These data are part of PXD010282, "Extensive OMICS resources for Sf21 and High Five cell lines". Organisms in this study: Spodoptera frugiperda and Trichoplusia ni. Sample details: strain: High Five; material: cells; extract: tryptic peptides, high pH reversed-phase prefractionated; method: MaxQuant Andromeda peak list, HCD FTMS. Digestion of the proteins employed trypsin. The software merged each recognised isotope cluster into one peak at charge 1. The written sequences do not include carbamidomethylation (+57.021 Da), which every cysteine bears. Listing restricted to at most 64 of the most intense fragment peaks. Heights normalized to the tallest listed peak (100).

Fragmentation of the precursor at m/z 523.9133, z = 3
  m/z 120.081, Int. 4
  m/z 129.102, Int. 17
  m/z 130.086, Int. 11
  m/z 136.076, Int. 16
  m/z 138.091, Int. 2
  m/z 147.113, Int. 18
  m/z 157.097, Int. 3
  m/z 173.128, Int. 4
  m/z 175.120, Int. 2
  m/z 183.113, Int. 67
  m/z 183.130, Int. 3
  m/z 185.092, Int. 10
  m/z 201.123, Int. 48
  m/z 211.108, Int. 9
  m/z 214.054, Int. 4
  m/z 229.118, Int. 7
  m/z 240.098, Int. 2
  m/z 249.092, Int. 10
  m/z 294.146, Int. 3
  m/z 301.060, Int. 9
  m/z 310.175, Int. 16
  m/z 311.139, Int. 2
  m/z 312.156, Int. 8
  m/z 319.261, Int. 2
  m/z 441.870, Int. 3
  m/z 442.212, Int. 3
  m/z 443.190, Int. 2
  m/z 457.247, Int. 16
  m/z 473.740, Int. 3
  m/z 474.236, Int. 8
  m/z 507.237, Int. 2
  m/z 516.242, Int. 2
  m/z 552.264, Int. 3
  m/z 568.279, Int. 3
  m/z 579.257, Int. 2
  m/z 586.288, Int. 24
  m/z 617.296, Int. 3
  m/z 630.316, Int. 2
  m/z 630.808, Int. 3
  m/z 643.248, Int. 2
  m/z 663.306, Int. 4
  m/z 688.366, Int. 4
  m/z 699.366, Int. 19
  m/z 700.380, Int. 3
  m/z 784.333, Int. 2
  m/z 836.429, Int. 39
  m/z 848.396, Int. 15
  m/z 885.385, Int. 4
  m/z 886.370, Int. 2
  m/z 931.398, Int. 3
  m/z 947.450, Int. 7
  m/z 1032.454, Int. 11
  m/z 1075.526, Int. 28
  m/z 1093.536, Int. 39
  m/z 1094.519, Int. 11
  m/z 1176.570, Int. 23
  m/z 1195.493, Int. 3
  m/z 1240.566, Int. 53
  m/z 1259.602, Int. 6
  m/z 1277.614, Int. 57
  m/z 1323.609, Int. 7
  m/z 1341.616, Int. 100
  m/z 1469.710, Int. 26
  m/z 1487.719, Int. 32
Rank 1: EVTM(ox)EQHIEFYK
Assignment confidence: near certain
Chemical formula: C70H104N16O23S; Calculated monoisotopic mass: 1568.7181 Da; Bonds covered: 9 of 11; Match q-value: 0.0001; Source protein: Heat shock protein 75 kDa, mitochondrial (LOC113508241, A0A7E5X1F1); Position in protein: 299-310; Organism: Trichoplusia ni; Measured neutral mass: 1568.718 Da; Order not fixed by the main ion series: E1-V2, E5-Q6
Marked peaks: [(1341.616, "y10+"), (1277.614, "y10-CH4SO+"), (1240.566, "y9+"), (201.123, "a2+"), (1093.536, "y8+"), (836.429, "y6+"), (1075.526, "y8-H2O+"), (586.288, "y4+"), (1176.570, "y9-CH4SO+"), (699.366, "y5+"), (147.113, "y1+"), (129.102, "y1-H2O+"), (136.076, "imm. Y"), (310.175, "y2+"), (457.247, "y3+"), (130.086, "y1-NH3+"), (249.092, "internal TM(ox)"), (211.108, "b2-H2O+"), (474.236, "y7-NH3++"), (312.156, "b3-H2O+"), (229.118, "b2+"), (1323.609, "y10-H2O+"), (120.081, "imm. F"), (568.279, "y4-H2O+"), (473.740, "y7-H2O++"), (311.139, "internal FY")]